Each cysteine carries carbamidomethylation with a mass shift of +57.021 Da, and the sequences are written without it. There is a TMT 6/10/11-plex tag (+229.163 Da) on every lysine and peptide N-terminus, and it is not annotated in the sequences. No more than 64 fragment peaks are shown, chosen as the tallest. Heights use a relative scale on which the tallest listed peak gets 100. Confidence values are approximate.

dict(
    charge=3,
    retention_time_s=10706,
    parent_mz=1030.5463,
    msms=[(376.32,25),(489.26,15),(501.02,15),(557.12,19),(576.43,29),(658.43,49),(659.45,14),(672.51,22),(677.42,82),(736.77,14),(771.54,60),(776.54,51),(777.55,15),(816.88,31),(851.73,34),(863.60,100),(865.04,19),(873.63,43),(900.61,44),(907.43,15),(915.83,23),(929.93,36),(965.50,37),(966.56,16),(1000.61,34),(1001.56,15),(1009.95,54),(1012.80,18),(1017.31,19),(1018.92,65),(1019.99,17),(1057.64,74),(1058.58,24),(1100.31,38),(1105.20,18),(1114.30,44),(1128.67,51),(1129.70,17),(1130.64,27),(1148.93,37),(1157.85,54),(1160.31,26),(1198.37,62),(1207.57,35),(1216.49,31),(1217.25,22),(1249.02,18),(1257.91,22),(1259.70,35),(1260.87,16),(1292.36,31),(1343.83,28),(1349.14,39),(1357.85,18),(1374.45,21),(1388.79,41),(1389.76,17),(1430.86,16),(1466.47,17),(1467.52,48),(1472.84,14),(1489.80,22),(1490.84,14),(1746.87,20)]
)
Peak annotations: 376.32: y1+, 489.26: y2+, 576.43: y3+, 677.42: y4+, 776.54: y5+, 863.60: y6+, 1000.61: y7+, 501.02: y7++, 1057.64: y8+, 1128.67: y9+, 1343.83: y11+, 672.51: y11++, 1472.84: y12+, 736.77: y12++, 851.73: y14++, 1160.31: y19++, 1216.49: y20++, 1374.45: y23++, 658.43: b4+, 771.54: b5+, 900.61: b6+, 1130.64: b8+, 1259.70: b9+, 1388.79: b10+, 1489.80: b11+, 1746.87: b13+, 1017.31: b16++, 1114.30: b18++, 1157.85: b19++, 1207.57: b20++, 1257.91: b21++, 1357.85: b23++, 865.04: b13-H2O++, 1105.20: b18-H2O++, 1292.36: b22-H2O++, 777.55: y5+ isotope, 1001.56: y7+ isotope, 1058.58: y8+ isotope, 1129.70: y9+ isotope, 1260.87: b9+ isotope, 1389.76: b10+ isotope, 1490.84: b11+ isotope
Putative peptide: LTTIIEETEETQESQAGHSVTSLK (99%)
Modified residues: only the fixed ones | Formula: C126[13C]8H223N31[15N]2O49 | Share of listed intensity explained: 66% | Bonds covered: 19 of 23 | Protein: Epiplakin 1 (Eppk1, A0A8I6AHY5) | Organism: Rattus norvegicus

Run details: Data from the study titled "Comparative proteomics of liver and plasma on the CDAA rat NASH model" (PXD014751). Taxonomy: Rattus norvegicus. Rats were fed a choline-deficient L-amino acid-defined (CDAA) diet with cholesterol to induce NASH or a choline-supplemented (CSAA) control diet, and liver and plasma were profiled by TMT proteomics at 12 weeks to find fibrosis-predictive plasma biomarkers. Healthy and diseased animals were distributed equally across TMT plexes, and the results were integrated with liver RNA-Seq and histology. Recorded for this sample: strain: Han Wistar (RjHan:WI); time: 12 weeks on diet; diet: CDAA and CSAA animals mixed in one TMT plex. enzyme=trypsin. The instrument was Orbitrap Fusion Lumos, and the fragmentation method was CID. Fragment tolerance: 0.5 m/z.